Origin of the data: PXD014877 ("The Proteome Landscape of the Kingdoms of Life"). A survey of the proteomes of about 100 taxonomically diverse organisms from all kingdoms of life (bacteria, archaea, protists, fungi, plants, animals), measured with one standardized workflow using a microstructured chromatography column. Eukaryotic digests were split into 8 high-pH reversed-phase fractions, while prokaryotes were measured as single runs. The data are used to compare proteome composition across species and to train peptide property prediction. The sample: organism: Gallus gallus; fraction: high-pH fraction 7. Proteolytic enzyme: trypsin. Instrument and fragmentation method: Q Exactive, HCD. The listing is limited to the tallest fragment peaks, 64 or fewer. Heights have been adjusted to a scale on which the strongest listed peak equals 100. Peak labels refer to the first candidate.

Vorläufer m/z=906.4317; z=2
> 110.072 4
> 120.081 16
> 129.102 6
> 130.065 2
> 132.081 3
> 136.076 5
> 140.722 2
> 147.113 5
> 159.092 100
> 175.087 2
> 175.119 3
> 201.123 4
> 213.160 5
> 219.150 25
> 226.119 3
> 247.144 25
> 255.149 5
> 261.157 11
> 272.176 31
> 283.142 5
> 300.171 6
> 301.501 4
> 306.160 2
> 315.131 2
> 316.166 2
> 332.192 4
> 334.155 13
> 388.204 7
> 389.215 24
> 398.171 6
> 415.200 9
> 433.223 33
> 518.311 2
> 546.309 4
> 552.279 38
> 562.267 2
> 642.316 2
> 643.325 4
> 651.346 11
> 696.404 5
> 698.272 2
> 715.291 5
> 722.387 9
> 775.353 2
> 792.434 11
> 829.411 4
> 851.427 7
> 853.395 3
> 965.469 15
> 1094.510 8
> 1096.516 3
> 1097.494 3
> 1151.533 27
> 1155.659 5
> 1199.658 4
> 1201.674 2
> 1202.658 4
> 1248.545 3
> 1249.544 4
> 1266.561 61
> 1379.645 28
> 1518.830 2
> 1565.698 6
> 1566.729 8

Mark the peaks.
imm W = 159.092, y12 = 1266.561, y5 = 552.279, b3 = 433.223, internal WI-CO = 272.176, y13 = 1379.645, y11 = 1151.533, b2 = 247.144, a2 = 219.150, y4 = 389.215, imm F = 120.081, y9 = 965.469, internal FW = 334.155, y6 = 651.346, y2 = 261.157, internal WID = 415.200, y7 = 722.387, y10 = 1094.510, y8 = 851.427, y1-H2O = 129.102, internal WI = 300.171, imm Y = 136.076, y1 = 147.113, y12-NH3 = 1249.544, b4 = 546.309, y3 = 332.192, b5-H2O = 643.325, y12-H2O = 1248.545, internal FW-CO = 306.160, internal NEA = 315.131, internal FWID = 562.267, a4 = 518.311

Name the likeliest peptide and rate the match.
VFWIDGENEAVYGANK (99%)